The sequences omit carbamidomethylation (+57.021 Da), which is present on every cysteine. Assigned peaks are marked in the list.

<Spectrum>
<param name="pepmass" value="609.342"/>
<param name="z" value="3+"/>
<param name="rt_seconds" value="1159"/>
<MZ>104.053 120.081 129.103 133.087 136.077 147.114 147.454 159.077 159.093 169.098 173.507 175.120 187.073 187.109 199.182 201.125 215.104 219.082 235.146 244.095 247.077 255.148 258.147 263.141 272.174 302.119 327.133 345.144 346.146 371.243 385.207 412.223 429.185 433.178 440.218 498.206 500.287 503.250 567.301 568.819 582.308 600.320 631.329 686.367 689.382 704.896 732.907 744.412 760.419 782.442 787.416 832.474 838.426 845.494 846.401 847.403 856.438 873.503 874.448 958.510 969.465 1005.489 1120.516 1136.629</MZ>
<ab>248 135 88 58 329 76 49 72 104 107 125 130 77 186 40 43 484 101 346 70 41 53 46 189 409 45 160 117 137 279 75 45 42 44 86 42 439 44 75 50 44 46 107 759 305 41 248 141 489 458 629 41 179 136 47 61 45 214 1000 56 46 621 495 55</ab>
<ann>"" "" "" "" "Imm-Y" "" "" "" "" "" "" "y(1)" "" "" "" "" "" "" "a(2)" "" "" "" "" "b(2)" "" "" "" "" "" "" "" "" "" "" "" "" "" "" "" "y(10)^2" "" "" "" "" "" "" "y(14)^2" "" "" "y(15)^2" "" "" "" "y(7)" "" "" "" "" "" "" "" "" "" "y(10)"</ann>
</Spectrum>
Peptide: YVVGSAIGPHPYPTLVR
Conf.: 0.80
Observed mass: 1825.004 Da

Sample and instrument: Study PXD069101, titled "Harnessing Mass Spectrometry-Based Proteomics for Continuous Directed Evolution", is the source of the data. Organism(s): Saccharomyces cerevisiae. Conditions of this sample: method: nano C18 LC, Orbitrap Fusion DDA, label-free. Proteins were cut into peptides with trypsin. Peptide fragmentation: HCD.